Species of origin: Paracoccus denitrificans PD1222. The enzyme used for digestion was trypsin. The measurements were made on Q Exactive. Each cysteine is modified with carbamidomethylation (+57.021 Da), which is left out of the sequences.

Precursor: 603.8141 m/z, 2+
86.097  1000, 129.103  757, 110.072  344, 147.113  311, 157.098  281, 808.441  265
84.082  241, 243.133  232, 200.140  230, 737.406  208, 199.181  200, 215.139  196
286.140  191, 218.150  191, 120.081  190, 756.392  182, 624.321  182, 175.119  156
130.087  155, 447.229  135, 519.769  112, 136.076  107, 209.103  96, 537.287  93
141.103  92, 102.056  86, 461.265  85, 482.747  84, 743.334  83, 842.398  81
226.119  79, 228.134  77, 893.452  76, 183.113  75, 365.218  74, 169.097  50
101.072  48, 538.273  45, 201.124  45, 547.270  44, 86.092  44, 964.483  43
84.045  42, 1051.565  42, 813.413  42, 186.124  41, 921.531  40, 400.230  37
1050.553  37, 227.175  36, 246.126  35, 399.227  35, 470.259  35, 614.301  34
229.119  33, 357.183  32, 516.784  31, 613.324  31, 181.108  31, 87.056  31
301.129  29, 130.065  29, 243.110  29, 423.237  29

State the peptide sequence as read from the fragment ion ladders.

Precursor at m/z 603.8141 and 2+, hence neutral mass 1205.614 Da.

y series, read from the C-terminus, starting from water plus a proton (19.018):
y1 147.113: +128.095 = K
y2 218.150: +71.037 = A
y3 365.218: +147.068 = F
y ion 756.392: +391.174 = a gap (residues unknown)
y ion 893.452: +137.060 = H
y ion 964.483: +71.031 = A
Between the last y ion and the whole peptide (MH+): 242.14 = a mass that would fit E + L/I, or K + N

In the b series, reading runs from the N-terminus and begins at a proton (1.007):
b2 243.133: +242.126 = a mass that would fit E + L/I, or K + N
b ion 743.334: +500.201 = a gap (residues unknown)
b ion 842.398: +99.064 = V
MH+ minus water minus the last b ion: 346.21 = a gap (residues unknown)

Between the cleavages of b 743.334 and y 756.392, by the precursor mass: 292.10 = a mass that would fit E + Y

What the steps support is {242.126}AH{292.10}VFAK; they leave the rest open.

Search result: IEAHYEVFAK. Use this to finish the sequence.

242.126 = IE (calculated 242.127)
292.10 = YE (calculated 292.106)
Whole peptide: calculated 1205.608 Da, measured 1205.614.

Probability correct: 0.99
Annotated peaks: Imm-E-H2O 84.05, Imm-K-NH3 84.08, Imm-L/I 86.10, Imm-E 102.06, Imm-H 110.07, Imm-F 120.08, y1-H2O 129.10, y1-NH3 130.09, Imm-Y 136.08, y1 147.11, int(AH-CO) 181.11, y2-H2O 200.14, y2-NH3 201.12, int(AH) 209.10, a2 215.14, y2 218.15, int(EV) 229.12, b2 243.13, int(HY) 301.13, y3 365.22, y7²⁺ 447.23, y8²⁺ 482.75, y9²⁺ 547.27, b6 743.33, y6 756.39, b7 842.40, y7 893.45, y8 964.48
Looks chimeric with: GVELALSHGARP (2+), giving b2 157.10, b3 286.14, b4 399.23, y4 400.23, b5 470.26, y5 537.29, y6 624.32, y7 737.41, y8 808.44, y9 921.53